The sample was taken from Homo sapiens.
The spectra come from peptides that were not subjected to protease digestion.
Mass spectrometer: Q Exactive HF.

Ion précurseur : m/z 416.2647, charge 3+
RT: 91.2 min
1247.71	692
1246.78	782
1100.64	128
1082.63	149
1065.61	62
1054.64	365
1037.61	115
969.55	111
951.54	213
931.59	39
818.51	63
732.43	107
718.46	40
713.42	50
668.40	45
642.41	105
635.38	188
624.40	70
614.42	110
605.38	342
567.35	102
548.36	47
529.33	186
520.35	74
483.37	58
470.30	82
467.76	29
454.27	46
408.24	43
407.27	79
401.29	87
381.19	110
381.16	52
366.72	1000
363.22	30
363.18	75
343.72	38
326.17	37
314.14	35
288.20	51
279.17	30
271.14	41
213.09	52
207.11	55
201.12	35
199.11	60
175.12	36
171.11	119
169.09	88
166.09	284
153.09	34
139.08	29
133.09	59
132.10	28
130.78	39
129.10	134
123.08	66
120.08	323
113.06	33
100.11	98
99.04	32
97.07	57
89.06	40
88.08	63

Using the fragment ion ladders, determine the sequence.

Precursor (3+) at m/z 416.2647: neutral mass 1245.772 Da.

y series, read from the C-terminus, beginning at water plus a proton (19.018):
y1 175.12: +156.10 = R
y2 288.20: +113.08 = L/I
y3 401.29: +113.09 = L/I
y4 548.36: +147.07 = F
y5 605.38: +57.02 = G
y6 718.46: +113.08 = L/I
From: last y ion; to: whole peptide (MH+); difference: 528.32 = residues left unassigned

b ladder, read from the N-terminal end, beginning with a proton (1.007):
b ion 529.33: +528.32 = residues left unassigned
b ion 642.41: +113.08 = L/I

So far the sequence reads [gap 528.32]LGFLLR, with masses in place of the unread parts. Read L as L or I.

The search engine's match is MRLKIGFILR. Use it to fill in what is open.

528.32 = MRLK (calculated 528.321)
The peptide's calculated mass is 1245.774 Da.

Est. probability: 99%
Annotated peaks: immonium F at 120.08 | y1 at 175.12 | b3^2+ at 201.12 | y2 at 288.20 | y3 at 401.29 | b4 at 529.33 | y4 at 548.36 | y5 at 605.38 | a5 at 614.42 | b5-H2O at 624.40 | b5 at 642.41 | y6 at 718.46 | parent at 1246.78